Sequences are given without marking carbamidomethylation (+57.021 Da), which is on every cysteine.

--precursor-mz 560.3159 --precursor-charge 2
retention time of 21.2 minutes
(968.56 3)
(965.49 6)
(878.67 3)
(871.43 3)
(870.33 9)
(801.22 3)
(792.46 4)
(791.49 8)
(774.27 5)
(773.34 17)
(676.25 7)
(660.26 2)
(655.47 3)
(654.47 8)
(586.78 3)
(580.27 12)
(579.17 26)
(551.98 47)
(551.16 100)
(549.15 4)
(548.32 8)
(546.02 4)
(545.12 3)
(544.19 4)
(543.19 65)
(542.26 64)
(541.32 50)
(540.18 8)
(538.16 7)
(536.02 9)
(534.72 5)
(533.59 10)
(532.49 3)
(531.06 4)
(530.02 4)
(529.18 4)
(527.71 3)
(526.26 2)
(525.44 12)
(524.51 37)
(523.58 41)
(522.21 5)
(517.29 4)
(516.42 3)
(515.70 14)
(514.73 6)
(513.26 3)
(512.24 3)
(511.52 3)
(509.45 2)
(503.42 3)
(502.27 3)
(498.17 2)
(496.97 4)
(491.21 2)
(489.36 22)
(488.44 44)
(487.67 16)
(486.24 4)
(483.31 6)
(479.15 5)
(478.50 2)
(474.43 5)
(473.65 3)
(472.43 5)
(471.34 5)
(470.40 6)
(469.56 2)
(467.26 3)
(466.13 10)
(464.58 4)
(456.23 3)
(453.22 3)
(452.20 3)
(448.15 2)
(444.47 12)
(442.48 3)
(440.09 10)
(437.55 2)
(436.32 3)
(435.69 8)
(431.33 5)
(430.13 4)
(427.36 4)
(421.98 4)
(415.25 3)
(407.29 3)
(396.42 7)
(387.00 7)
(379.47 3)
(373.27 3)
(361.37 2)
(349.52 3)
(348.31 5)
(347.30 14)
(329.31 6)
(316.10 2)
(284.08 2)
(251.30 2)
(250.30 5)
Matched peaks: y3 (347.30); y8++ (440.09); y4 (444.47); b5-H2O (448.15); b5 (466.13); b5 iso1 (467.26); y5 (541.32); prec-H2O++ (551.16); b6 (579.17); b6 iso1 (580.27); y6 (654.47); y6 iso1 (655.47); b7 (676.25); b8 (773.34); b8 iso1 (774.27); y7 (791.49); y7 iso1 (792.46); b9 (870.33); b9 iso1 (871.43); y9 (965.49)
Peptide call: GPSSHLPPPPK(+6.02) 0.99
Modifications: a heavy SILAC label on K11 | Theoretical neutral mass: 1118.6180 Da | Mass error: -0.6 ppm | Explained intensity: 32% | Bond coverage: 8 of 10 | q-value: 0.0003 | Protein match: Protein PRRC2C (Prrc2c, Q3TLH4) | Position in protein: 402-412 | Species: Mus musculus

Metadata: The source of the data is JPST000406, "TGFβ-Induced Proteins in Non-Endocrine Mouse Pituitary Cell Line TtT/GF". The sample derives from Mus musculus. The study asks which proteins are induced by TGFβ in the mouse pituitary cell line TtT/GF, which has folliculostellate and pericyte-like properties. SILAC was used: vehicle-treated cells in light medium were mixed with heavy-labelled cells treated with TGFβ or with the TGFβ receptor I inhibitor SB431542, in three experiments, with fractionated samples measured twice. Sample details: strain: TtT/GF; material: cultured cells; silac mix: vehicle (light) and SB431542 TGFβ receptor I inhibitor (heavy); fraction: fraction 23. The proteins had been digested by trypsin. The instrument used was LTQ Orbitrap. Low-resolution MS/MS; allow 0.5 m/z on fragment masses.